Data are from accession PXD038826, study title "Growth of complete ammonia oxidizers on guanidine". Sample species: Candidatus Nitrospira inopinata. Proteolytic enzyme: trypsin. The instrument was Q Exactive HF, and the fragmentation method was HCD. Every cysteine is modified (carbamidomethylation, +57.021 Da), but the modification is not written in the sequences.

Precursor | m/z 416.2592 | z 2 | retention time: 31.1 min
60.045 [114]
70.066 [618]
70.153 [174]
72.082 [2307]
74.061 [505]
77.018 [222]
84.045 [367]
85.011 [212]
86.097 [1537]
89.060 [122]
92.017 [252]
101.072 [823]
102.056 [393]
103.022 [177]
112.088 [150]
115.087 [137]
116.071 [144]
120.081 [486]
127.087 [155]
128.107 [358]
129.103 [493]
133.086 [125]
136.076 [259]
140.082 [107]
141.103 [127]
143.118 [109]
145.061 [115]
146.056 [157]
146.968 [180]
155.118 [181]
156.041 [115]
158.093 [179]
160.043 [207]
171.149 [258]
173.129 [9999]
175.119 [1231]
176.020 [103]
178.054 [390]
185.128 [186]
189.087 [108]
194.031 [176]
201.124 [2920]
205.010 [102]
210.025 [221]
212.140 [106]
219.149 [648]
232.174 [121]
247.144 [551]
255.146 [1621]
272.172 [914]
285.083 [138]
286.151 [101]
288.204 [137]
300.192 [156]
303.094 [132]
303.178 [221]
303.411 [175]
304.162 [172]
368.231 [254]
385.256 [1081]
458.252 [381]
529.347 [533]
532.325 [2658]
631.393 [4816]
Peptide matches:
- TVVFLPR (0.98)
PTMs: none
Calculated mass: 830.5014 Da
Precursor mass error: +2.9 ppm
Bond coverage: 5 of 6
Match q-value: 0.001
Organism: Candidatus Nitrospira
Precursor neutral mass: 830.504 Da
Explained peaks: imm. P (70.07), imm. V (72.08), a1 (74.06), imm. L/I (86.10), imm. R-NH3 (112.09), imm. F (120.08), y1-NH3 (158.09), a2 (173.13), y1 (175.12), b2 (201.12), internal VF-CO (219.15), internal VF (247.14), y2-NH3 (255.15), y2 (272.17), b3 (300.19), y3-NH3 (368.23), y3 (385.26), y4 (532.33), y5 (631.39)